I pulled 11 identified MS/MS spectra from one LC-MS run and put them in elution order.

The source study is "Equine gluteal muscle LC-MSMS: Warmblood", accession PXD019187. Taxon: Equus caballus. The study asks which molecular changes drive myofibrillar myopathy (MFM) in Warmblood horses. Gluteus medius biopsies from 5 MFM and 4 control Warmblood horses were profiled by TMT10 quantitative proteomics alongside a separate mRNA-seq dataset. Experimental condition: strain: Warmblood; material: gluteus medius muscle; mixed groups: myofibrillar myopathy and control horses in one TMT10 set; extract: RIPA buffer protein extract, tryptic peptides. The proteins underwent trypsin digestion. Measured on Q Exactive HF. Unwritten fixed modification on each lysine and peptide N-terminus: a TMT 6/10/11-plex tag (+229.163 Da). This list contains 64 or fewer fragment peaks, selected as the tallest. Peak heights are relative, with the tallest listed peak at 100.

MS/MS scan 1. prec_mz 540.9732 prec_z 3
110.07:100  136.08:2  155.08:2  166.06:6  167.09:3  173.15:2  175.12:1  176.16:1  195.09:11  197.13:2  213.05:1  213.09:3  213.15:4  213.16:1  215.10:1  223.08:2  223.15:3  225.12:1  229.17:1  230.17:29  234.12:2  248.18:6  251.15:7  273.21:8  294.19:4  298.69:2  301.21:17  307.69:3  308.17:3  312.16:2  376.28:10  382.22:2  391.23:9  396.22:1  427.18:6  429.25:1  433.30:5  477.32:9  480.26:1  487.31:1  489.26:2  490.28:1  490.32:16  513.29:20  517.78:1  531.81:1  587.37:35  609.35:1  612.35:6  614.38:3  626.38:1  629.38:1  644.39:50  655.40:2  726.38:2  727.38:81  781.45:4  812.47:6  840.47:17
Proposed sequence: APDVDIHGPGGK [very strong, 99%]
Mass error: -3.7 ppm | Protein's organism: Equus caballus | Measured neutral mass: 1619.898 Da
Annotation:
110.07	immonium H
155.08	int(GP)
167.09	int(HG-CO)
195.09	int(HG)
213.09	int(PD)
215.10	int(DV)
223.15	int(IH-CO)
230.17	tag ion
251.15	int(IH)
273.21	a1
294.19	y4²⁺
301.21	b1
308.17	int(IHG)
312.16	int(PDV)
376.28	y1
391.23	y6²⁺
427.18	int(PDVD)
433.30	y2
480.26	b7-H2O²⁺
489.26	b7²⁺
490.32	y3
513.29	b3
517.78	b8²⁺
587.37	y4
612.35	b4
644.39	y5
727.38	b5
781.45	y6
812.47	a6
840.47	b6

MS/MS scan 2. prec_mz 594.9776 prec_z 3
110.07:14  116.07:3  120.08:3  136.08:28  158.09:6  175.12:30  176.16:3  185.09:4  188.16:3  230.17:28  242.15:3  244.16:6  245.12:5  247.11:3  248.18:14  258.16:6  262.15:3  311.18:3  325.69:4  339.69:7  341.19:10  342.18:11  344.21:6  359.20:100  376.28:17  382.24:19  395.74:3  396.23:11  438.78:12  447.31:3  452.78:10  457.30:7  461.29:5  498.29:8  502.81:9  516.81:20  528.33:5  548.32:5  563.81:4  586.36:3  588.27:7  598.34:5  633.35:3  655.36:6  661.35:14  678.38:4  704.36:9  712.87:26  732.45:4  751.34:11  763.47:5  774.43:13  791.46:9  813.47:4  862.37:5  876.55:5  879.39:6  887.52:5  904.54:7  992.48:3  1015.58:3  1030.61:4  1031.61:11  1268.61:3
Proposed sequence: REYLLQYNDPSR [very strong, 99%]
Mass error: -8.6 ppm | Protein's organism: Equus caballus | Measured neutral mass: 1781.911 Da
Annotation:
136.08	immonium Y
158.09	y1-NH3
175.12	y1
185.09	int(PS)
230.17	tag ion
242.15	int(LQ)
245.12	y2-NH3
258.16	b2²⁺
262.15	y2
339.69	b3²⁺
341.19	y3-H2O
342.18	y3-NH3
359.20	y3
396.23	b4²⁺
452.78	b5²⁺
498.29	b2-NH3
516.81	b6²⁺
588.27	y5
598.34	b7²⁺
655.36	b8²⁺
661.35	b3-NH3
678.38	b3
704.36	b9-NH3²⁺
712.87	b9²⁺
751.34	y6
763.47	a4
774.43	b4-NH3
791.46	b4
862.37	y7-NH3
876.55	a5
879.39	y7
887.52	b5-NH3
904.54	b5
992.48	y8
1015.58	b6-NH3
1268.61	y10

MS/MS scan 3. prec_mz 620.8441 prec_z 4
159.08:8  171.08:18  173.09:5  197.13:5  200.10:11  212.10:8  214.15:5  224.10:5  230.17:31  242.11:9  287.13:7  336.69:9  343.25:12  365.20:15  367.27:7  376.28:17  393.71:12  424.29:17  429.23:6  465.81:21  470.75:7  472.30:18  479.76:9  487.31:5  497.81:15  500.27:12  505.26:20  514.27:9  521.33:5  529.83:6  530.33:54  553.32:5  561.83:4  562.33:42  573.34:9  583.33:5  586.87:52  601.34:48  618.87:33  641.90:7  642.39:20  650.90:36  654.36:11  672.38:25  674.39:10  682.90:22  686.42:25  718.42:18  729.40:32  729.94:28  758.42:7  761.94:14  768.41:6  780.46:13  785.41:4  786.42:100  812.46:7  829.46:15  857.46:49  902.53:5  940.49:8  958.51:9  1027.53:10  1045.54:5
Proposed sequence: LEEAGGATSAQIEM(ox)NKK [very strong, 99%]
Mass error: -3.5 ppm | Measured neutral mass: 2479.347 Da
Annotation:
159.08	int(SA)
173.09	int(AT)
200.10	int(AQ)
230.17	tag ion
287.13	int(SAQ)
343.25	b1
367.27	y2²⁺
376.28	y1
424.29	y3²⁺
465.81	y4-CH4SO²⁺
472.30	b2
497.81	y4²⁺
530.33	y5-CH4SO²⁺
553.32	y5-H2O²⁺
562.33	y5²⁺
573.34	a3
583.33	b3-H2O
586.87	y6-CH4SO²⁺
601.34	b3
618.87	y6²⁺
650.90	y7-CH4SO²⁺
654.36	b4-H2O
672.38	b4
674.39	y7-NH3²⁺
682.90	y7²⁺
686.42	y8-CH4SO²⁺
718.42	y8²⁺
729.40	b5
729.94	y9-CH4SO²⁺
758.42	a6
761.94	y9²⁺
768.41	b6-H2O
780.46	y10-CH4SO²⁺
786.42	b6
812.46	y10²⁺
829.46	a7
857.46	b7
940.49	b8-H2O
958.51	b8
1027.53	b9-H2O
1045.54	b9

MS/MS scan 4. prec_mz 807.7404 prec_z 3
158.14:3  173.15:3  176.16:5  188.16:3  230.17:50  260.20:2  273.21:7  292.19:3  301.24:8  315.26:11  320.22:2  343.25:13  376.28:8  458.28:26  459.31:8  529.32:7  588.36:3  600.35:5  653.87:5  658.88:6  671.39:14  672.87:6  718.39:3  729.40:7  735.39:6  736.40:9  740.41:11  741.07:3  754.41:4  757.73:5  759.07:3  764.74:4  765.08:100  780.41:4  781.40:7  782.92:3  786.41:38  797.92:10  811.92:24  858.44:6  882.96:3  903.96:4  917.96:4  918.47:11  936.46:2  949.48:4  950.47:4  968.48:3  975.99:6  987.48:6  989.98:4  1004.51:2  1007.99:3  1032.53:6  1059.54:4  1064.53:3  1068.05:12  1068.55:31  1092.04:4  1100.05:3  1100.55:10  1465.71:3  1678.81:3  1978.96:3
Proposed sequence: IDAAEEEKYDM(ox)EM(ox)K [very strong, 99%]
Mass error: -2.7 ppm | Measured neutral mass: 2420.199 Da
Annotation:
230.17	tag ion
315.26	a1
343.25	b1
376.28	y1
458.28	b2
459.31	y2-CH4SO
529.32	b3
588.36	y3-CH4SO
600.35	b4
672.87	b8²⁺
729.40	b5
735.39	y4-CH4SO
754.41	b9²⁺
786.41	prec-CH4SO³⁺
811.92	b10²⁺
858.44	b6
987.48	b7

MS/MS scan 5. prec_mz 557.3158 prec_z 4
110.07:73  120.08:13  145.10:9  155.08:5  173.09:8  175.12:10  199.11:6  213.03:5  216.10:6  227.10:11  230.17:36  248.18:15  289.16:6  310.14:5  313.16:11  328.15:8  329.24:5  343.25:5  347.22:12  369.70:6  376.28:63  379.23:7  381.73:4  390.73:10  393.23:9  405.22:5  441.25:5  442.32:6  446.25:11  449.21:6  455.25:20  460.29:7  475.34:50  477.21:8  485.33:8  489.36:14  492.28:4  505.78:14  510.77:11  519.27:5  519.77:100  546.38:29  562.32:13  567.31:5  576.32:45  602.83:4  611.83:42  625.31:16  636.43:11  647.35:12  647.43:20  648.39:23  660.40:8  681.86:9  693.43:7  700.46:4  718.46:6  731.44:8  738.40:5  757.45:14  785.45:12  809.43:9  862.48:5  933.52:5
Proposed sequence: AALAHSEEIAASQATAVK [very strong, 99%]
Mass error: -3.6 ppm | Protein's organism: Equus caballus | Measured neutral mass: 2225.234 Da
Annotation:
110.07	immonium H
145.10	int(AT-CO)
155.08	int(AT-H2O)
173.09	int(AT)
216.10	int(SQ)
230.17	tag ion
347.22	b5²⁺
376.28	y1
381.73	b6-H2O²⁺
390.73	b6²⁺
446.25	b7-H2O²⁺
455.25	b7²⁺
475.34	y2
485.33	b3
510.77	b8-H2O²⁺
519.77	b8²⁺
546.38	y3
567.31	b9-H2O²⁺
576.32	b9²⁺
602.83	b10-H2O²⁺
611.83	b10²⁺
647.35	b11²⁺
647.43	y4
681.86	b12-H2O²⁺
693.43	b5
700.46	y5-H2O
718.46	y5

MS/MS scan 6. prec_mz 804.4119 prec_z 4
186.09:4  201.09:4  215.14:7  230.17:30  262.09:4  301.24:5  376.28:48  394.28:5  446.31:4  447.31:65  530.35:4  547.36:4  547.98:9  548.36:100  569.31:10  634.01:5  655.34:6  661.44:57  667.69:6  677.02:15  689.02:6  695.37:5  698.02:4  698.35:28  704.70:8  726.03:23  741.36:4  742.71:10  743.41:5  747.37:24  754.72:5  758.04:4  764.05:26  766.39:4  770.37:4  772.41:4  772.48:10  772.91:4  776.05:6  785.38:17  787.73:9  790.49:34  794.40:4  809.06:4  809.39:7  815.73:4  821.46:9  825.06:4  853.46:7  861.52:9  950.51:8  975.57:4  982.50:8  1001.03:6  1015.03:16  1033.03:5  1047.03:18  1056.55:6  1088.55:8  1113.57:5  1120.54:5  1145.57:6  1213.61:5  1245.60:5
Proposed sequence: VKEM(ox)TERLEDEEEM(ox)NAELTAK [very strong, 99%]
Mass error: -5.2 ppm | Measured neutral mass: 3213.618 Da
Annotation:
186.09	int(NA)
201.09	int(AE)
215.14	int(LT)
230.17	tag ion
262.09	int(M(ox)N)
301.24	a1
376.28	y1
447.31	y2
530.35	y3-H2O
548.36	y3
569.31	b10³⁺
655.34	b12³⁺
661.44	y4
698.35	b13³⁺
747.37	b14³⁺
772.48	y5-H2O
785.38	b15³⁺
790.49	y5
809.06	b16³⁺
809.39	b16³⁺ iso1
853.46	b10²⁺
861.52	y6
975.57	y7
982.50	b12²⁺
1047.03	b13²⁺
1120.54	b14²⁺

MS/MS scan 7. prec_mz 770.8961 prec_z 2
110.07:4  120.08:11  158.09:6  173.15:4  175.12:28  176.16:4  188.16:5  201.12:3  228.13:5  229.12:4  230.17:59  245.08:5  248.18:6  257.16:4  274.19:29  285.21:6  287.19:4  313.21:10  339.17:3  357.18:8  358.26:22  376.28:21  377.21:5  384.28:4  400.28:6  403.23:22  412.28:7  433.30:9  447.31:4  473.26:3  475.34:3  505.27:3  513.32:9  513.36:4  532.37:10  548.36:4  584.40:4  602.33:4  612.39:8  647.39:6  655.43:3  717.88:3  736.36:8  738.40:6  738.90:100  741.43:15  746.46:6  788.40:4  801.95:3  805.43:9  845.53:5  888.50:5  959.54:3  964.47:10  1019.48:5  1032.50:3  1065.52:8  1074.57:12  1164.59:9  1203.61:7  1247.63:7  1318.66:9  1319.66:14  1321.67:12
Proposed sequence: M(ox)VTVEFADEVR [very strong, 99%]
Mass error: -1.9 ppm | Protein's organism: Equus caballus | Measured neutral mass: 1539.778 Da
Annotation:
120.08	immonium F
158.09	y1-NH3
175.12	y1
230.17	tag ion
257.16	y2-NH3
274.19	y2
377.21	b1
403.23	y3
412.28	b2-CH4SO
513.32	b3-CH4SO
612.39	b4-CH4SO
736.36	y6
738.90	prec-CH4SO²⁺
741.43	b5-CH4SO
805.43	b5
888.50	b6-CH4SO
959.54	b7-CH4SO
964.47	y8
1065.52	y9
1074.57	b8-CH4SO
1164.59	y10
1203.61	b9-CH4SO

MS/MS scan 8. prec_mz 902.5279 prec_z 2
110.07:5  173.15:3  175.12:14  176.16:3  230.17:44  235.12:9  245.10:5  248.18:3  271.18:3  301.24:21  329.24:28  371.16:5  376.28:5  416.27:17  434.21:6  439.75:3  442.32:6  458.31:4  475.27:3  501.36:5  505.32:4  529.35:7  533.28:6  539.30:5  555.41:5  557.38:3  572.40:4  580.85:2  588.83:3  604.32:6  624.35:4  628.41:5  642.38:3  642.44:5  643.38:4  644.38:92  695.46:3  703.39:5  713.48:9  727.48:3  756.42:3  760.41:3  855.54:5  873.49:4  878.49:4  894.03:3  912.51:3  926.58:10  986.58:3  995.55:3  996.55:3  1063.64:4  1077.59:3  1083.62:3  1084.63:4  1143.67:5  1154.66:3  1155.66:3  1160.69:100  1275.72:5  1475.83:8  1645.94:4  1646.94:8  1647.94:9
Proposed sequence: VSLDPHAQVAVGILR [very strong, 99%]
Mass error: -8.7 ppm | Protein's organism: Equus caballus | Measured neutral mass: 1803.041 Da
Annotation:
110.07	immonium H
175.12	y1
230.17	tag ion
235.12	int(PH)
271.18	y2-NH3
301.24	a1
329.24	b1
416.27	b2
434.21	int(PHAQ)
458.31	y4
475.27	b7²⁺
501.36	a3
529.35	b3
533.28	int(PHAQV)
539.30	b8²⁺
557.38	y5
580.85	y11²⁺
588.83	b9²⁺
604.32	int(PHAQVA)
624.35	b10²⁺
628.41	y6
644.38	b4
727.48	y7
855.54	y8
878.49	b6
894.03	prec-NH3²⁺
926.58	y9
1063.64	y10
1077.59	b8
1143.67	y11-NH3
1160.69	y11
1275.72	y12
1475.83	y14

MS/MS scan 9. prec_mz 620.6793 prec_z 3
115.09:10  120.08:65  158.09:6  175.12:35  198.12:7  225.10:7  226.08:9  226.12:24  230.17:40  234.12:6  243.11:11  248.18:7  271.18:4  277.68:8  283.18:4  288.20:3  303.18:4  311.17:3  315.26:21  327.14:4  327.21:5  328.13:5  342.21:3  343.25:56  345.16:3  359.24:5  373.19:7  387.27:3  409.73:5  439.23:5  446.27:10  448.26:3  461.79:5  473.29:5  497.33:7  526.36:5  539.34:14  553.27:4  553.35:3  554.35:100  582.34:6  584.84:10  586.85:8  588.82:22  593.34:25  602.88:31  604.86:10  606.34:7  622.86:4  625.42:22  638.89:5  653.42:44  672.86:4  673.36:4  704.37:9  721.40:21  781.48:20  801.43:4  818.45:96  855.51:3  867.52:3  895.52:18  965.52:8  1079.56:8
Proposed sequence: LPGGVQNFPQFSALR [very strong, 99%]
Mass error: -5.1 ppm | Protein's organism: Equus caballus | Measured neutral mass: 1859.016 Da
Annotation:
120.08	immonium F
158.09	y1-NH3
175.12	y1
198.12	int(PQ-CO)
226.12	int(PQ)
230.17	tag ion
243.11	int(QN)
271.18	y2-NH3
288.20	y2
311.17	int(PGGV)
315.26	a1
342.21	y3-NH3
343.25	b1
359.24	y3
373.19	int(FPQ)
409.73	y7²⁺
439.23	int(PGGVQ)
446.27	y4
497.33	b3
526.36	a4
553.27	int(PGGVQN)
554.35	b4
593.34	y5
625.42	a5
653.42	b5
704.37	y6-NH3
721.40	y6
781.48	b6
801.43	y7-NH3
818.45	y7
867.52	a7
895.52	b7
965.52	y8
1079.56	y9

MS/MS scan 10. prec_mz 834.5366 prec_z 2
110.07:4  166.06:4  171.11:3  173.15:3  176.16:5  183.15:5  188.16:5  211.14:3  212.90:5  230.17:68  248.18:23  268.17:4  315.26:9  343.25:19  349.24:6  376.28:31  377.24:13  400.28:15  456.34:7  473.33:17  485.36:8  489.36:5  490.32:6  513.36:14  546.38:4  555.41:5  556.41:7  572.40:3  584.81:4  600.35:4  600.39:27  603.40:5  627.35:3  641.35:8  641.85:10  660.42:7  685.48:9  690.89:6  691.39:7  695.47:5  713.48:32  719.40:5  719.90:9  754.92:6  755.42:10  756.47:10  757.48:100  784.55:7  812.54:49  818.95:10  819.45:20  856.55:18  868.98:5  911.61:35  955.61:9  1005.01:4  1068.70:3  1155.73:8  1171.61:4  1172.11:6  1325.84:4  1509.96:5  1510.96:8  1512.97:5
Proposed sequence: LGLSLVVPGGGIK [very strong, 99%]
Mass error: -9.9 ppm | Protein's organism: Equus caballus | Measured neutral mass: 1667.059 Da
Annotation:
171.11	int(GL)
230.17	tag ion
315.26	a1
343.25	b1
376.28	y1
400.28	b2
485.36	a3
489.36	y2
513.36	b3
546.38	y3
572.40	a4
600.39	b4
603.40	y4
660.42	y5
685.48	a5
695.47	b5-H2O
713.48	b5
757.48	y6
784.55	a6
812.54	b6
856.55	y7
911.61	b7
955.61	y8
1068.70	y9
1155.73	y10
1325.84	y12

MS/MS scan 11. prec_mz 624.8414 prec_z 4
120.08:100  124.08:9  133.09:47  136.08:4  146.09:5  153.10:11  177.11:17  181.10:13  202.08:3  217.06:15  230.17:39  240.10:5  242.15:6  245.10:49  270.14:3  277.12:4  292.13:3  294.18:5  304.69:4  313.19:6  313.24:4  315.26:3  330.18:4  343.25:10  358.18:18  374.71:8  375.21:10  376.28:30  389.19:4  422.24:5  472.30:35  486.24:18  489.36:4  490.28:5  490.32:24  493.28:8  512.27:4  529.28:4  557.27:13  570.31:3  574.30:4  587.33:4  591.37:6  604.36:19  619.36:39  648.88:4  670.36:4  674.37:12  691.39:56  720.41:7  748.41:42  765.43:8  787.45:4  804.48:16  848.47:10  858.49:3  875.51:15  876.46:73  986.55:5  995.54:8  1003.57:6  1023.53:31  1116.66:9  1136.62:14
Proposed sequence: IEFEQFLPM(ox)LQAISNNK [very strong, 99%]
Mass error: -5.4 ppm | Protein's organism: Equus caballus | Measured neutral mass: 2495.336 Da
Annotation:
120.08	immonium F
202.08	int(SN)
230.17	tag ion
242.15	int(LQ)
245.10	int(PM(ox))
277.12	int(EF)
313.19	int(LQA)
315.26	a1
343.25	b1
358.18	int(LPM(ox))
376.28	y1
389.19	int(M(ox)LQ)
472.30	b2
486.24	int(PM(ox)LQ)
490.32	y2
557.27	int(PM(ox)LQA)
587.33	y3-NH3
591.37	a3
604.36	y3
619.36	b3
670.36	int(PM(ox)LQAI)
674.37	y4-NH3
691.39	y4
720.41	a4
748.41	b4
787.45	y5-NH3
804.48	y5
848.47	a5
858.49	y6-NH3
875.51	y6
876.46	b5
986.55	y7-NH3
995.54	a6
1003.57	y7
1023.53	b6
1116.66	y8
1136.62	b7